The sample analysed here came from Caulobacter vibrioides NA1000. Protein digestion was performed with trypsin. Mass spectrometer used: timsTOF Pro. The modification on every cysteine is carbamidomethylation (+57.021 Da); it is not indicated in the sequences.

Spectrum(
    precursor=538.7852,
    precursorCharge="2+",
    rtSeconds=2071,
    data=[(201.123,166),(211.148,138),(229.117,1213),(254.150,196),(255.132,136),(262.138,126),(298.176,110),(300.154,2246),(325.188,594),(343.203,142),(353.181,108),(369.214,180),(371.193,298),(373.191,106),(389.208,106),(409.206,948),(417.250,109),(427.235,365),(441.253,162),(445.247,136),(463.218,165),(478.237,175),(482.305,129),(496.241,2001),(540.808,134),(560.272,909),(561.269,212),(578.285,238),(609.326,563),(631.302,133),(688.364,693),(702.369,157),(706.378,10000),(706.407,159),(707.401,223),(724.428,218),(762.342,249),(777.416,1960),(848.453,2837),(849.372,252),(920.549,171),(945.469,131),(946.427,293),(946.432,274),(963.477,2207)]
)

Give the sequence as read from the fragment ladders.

The precursor has m/z 538.7852 and charge 2+, which gives a neutral mass of 1075.556 Da.

Here is the y series, read from the C-terminus and starting from water plus a proton (19.018):
y2 262.138: +243.120 = a gap (could be D + K, or G + W, or R + S, in either order)
y3 409.206: +147.068 = F
y4 496.241: +87.035 = S
y5 609.326: +113.085 = L/I
y6 706.378: +97.052 = P
y7 777.416: +71.038 = A
y8 848.453: +71.037 = A
y9 963.477: +115.024 = D
Delta (MH+ - last y): 113.09 = L/I

b series read N-terminus first; origin at a proton (1.007):
b2 229.117: +228.110 = a gap (could be D + L/I, or E + V, or M + P, in either order)
b3 300.154: +71.037 = A
b4 371.193: +71.039 = A

Reading, N- to C-terminus: LDAAPLSF<gap 243.120> (unresolved stretches are given as masses). Mass does not tell L from I, so L stands for either.

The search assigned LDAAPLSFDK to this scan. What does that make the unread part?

DK weighs 243.122, for the gap of 243.120.
Total: 1075.555 Da calculated, 1075.556 Da from the precursor.

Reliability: near certain
Assigned peaks:
mz,ion
706.378,y(6)
848.453,y(8)
300.154,b(3)
963.477,y(9)
496.241,y(4)
777.416,y(7)
229.117,b(2)
409.206,y(3)
560.272,PLSFD internal
688.364,y(6)-H2O
609.326,y(5)
371.193,b(4)
369.214,APLS internal
478.237,y(4)-H2O
201.123,a(2)
463.218,LSFD internal
445.247,PLSF internal
945.469,y(9)-H2O
262.138,y(2)
298.176,PLS internal
353.181,b(4)-H2O
389.208,y(7)++